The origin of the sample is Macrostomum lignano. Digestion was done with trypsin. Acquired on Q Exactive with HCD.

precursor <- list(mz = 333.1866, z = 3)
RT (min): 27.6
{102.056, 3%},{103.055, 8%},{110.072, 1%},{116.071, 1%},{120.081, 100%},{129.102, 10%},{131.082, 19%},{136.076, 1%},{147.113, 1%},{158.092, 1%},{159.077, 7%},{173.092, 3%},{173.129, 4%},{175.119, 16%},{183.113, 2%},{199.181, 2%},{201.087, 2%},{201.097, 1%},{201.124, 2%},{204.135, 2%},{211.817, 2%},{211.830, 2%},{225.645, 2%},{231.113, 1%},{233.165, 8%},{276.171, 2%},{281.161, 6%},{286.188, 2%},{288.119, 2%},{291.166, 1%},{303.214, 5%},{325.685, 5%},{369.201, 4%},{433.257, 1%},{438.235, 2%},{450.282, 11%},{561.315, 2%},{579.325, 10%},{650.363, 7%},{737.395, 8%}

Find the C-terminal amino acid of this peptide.
R, arginine.

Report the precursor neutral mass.
From (m/z − 1.00728) × 3 we get 996.538 Da.

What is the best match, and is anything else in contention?
1. FLSAEFKR (secure, 99%)

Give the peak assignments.
102.06 is imm. E; 120.08 is imm. F; 131.08 is int. SA-CO; 158.09 is y1-NH3; 159.08 is int. SA; 173.09 is int. AE-CO; 173.13 is int. LS-CO; 175.12 is y1; 183.11 is int. LS-H2O; 201.09 is int. AE; 201.12 is int. LS; 225.65 is y3^2; 233.17 is a2; 276.17 is int. FK; 281.16 is y4-H2O^2; 286.19 is y2-NH3; 288.12 is int. SAE; 303.21 is y2; 325.69 is y5^2; 369.20 is y6^2; 433.26 is y3-NH3; 450.28 is y3; 561.32 is y4-H2O; 579.33 is y4; 650.36 is y5; 737.40 is y6

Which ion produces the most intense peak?
Ion imm. F is the peak at m/z 120.081: the immonium ion of phenylalanine.

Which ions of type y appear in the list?
y1, y2, y3, y4, y5 and y6.